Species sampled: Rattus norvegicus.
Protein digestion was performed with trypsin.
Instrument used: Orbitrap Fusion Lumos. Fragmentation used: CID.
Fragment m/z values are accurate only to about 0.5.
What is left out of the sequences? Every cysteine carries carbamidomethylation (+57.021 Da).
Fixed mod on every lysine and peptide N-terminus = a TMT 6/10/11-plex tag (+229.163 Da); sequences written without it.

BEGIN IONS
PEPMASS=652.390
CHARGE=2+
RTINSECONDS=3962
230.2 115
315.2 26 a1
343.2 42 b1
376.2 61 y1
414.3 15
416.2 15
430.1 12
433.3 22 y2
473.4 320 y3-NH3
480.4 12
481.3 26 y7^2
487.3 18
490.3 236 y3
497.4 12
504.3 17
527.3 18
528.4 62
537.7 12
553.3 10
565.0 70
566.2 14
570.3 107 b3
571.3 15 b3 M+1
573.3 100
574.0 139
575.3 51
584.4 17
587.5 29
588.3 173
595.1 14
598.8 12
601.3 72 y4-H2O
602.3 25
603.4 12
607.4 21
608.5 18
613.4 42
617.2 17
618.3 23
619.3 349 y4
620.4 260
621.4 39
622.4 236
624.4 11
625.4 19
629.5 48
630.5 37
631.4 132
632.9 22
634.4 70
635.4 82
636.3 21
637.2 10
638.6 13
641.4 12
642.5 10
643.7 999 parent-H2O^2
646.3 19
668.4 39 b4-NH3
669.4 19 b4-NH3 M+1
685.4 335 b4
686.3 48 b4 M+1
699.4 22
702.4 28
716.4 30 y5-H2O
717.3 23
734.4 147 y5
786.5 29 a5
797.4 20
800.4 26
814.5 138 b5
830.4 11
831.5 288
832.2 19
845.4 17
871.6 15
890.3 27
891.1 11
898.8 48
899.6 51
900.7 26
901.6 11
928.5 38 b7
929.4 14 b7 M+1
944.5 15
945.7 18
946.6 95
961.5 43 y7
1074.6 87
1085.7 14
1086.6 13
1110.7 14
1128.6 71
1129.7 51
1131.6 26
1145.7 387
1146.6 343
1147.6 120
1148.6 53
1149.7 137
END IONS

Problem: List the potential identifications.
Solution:
* IARDEGGK	0.99